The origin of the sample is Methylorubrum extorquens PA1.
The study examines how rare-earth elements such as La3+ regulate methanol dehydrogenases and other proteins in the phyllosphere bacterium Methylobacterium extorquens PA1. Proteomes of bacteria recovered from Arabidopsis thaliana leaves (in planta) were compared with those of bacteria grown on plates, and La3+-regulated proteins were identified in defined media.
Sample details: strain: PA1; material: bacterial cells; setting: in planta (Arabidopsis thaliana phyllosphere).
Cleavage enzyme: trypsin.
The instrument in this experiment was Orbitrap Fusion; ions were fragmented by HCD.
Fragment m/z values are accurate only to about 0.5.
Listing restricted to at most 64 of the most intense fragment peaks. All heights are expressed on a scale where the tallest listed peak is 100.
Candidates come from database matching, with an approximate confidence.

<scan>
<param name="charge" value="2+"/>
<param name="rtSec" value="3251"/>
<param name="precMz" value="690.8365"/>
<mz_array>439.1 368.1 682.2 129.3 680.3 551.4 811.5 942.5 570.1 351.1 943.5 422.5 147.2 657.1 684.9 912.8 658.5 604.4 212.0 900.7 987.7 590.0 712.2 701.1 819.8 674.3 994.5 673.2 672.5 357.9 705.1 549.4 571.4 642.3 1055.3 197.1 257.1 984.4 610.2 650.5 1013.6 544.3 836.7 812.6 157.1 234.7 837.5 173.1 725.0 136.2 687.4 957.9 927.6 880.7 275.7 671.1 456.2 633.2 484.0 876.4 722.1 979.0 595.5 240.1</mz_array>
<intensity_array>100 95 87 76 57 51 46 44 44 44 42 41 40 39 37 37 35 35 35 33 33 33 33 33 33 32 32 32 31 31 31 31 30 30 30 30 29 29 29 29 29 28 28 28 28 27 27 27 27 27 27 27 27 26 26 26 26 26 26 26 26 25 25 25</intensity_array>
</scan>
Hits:
- (-17.03)-QQQAMMELYKK 0.99
Modifications: cyclisation to pyroglutamate on the N-terminus | Formula: C60H97N15O18S2 | Mass error: +0.5 ppm | Matched intensity: 37% | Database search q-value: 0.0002 | Protein's organism: Methylorubrum extorquens | Order not fixed by the main ion series: Q1-Q2, L8-K10
Explained peaks:
  136.2 Y immonium
  147.2 y1
  212.0 a2
  240.1 b2
  257.1 y2-18
  351.1 b3-17
  368.1 b3
  439.1 b4
  551.4 y4
  570.1 b5
  571.4 y9^2+
  680.3 y5
  682.2 parent-18^2+
  701.1 b6
  811.5 y6
  812.6 y6 isotope
  942.5 y7
  1013.6 y8